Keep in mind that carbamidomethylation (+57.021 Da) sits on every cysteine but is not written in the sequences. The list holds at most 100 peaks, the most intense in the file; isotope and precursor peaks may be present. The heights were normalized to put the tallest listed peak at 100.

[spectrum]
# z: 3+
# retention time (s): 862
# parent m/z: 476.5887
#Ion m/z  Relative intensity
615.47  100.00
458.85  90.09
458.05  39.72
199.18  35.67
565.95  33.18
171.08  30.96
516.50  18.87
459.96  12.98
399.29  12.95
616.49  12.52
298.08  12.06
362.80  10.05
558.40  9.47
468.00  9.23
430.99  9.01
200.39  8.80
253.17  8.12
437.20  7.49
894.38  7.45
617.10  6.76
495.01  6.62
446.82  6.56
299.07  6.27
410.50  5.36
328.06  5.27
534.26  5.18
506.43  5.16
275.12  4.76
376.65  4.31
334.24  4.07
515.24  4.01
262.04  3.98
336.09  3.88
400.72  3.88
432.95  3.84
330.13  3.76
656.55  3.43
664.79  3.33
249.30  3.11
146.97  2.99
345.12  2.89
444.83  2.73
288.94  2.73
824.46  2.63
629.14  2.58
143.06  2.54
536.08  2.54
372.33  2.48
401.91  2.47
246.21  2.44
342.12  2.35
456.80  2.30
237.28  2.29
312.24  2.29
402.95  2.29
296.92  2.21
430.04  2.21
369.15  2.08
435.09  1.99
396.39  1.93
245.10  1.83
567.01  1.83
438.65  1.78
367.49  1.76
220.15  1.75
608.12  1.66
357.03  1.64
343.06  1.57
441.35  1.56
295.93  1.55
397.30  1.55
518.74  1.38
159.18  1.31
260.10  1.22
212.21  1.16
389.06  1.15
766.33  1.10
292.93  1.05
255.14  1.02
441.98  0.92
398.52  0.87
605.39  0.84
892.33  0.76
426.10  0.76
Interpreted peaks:
615.47  y11 2+
199.18  b2
565.95  y10 2+
171.08  a2
516.50  y9 2+
399.29  y3
298.08  b3
894.38  y8
446.82  b9 2+
534.26  b5
515.24  b10 2+
262.04  y2
Proposed sequence: VVVVHGATEHHSR - 0.99
Elemental formula: C61H98N22O18 | Theoretical neutral mass: 1426.7429 Da | Share of listed intensity explained: 42% | Specificity: one end was not made by the enzyme

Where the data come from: Species of origin: Cutibacterium granulosum DSM 20700. Protease used: trypsin. Spectra from Orbitrap Fusion Lumos, fragmentation method CID. The fragment scans are low resolution (about ±0.5 m/z).